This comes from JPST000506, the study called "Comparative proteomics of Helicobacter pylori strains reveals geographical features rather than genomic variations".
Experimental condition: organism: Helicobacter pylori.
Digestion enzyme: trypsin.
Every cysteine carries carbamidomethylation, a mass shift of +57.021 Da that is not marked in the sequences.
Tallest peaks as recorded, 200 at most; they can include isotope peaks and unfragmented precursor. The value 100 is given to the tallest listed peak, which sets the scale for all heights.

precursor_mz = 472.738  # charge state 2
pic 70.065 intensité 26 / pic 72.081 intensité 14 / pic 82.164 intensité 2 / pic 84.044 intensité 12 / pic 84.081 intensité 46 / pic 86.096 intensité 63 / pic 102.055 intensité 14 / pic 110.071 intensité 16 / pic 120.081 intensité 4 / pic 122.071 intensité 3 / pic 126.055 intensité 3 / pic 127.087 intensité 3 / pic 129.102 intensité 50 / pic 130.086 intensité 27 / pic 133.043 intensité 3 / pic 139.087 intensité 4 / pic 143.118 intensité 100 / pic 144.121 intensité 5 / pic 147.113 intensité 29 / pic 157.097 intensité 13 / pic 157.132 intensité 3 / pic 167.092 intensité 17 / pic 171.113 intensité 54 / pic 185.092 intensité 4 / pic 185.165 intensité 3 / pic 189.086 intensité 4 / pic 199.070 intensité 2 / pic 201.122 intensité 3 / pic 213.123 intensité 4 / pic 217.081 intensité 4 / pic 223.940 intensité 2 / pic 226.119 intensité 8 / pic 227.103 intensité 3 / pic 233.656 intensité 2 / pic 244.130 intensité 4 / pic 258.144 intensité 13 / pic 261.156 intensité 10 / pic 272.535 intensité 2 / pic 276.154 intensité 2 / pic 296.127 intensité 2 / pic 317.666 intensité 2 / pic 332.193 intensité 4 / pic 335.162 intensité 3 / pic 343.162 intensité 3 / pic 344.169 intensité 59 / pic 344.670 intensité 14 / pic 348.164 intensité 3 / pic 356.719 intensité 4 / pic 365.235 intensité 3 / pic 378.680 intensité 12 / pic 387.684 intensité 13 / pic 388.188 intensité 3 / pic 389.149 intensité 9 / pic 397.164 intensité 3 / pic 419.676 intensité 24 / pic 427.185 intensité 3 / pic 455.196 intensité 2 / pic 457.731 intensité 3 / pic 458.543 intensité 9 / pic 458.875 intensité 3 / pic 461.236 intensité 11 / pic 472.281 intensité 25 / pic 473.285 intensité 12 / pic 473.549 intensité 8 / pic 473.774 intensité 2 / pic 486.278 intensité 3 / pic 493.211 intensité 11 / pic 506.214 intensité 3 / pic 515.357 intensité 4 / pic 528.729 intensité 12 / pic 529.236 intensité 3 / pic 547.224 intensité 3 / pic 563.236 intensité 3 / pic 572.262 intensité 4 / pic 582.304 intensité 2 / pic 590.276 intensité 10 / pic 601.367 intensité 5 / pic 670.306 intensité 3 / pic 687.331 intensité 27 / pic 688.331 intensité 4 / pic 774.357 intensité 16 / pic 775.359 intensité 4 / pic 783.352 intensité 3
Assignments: 147.113 y1 +K, 261.156 y2 +N, 332.193 y3 +A, 461.236 y4 +E, 590.276 y5 +Q(+0.98), 687.331 y6 +P, 344.169 y6²⁺, 774.357 y7 +S, 387.684 y7²⁺, 171.113 b2 +GL, 258.144 b3 +S, 129.102 y1-H2O, 130.086 y1-NH3, 244.130 y2-NH3, 572.262 y5-H2O, 670.306 y6-NH3, 335.162 y6-H2O²⁺, 378.680 y7-H2O²⁺, 143.118 a2, 157.097 int(SP-CO), 185.092 int(SP), 201.122 int(LS), 227.103 int(PQ(+0.98)), 427.185 int(PQ(+0.98)EA), 70.065 Imm-P, 84.044 Imm-E-H2O, 84.081 Imm-K-NH3, 86.096 Imm-L/I, 102.055 Imm-E, 144.121 a2 13C, 344.670 y6²⁺ 13C, 388.188 y7²⁺ 13C, 688.331 y6 13C, 775.359 y7 13C
Suggested sequence: GLSPQ(+0.98)EANK
Assignment confidence: almost certain, 98%
Chemical formula: C39H65N11O16
Share of listed intensity explained: 71%
Bonds covered: 7 of 8
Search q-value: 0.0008
Observed mass: 943.461 Da
Stretches of unproven order: G1-L2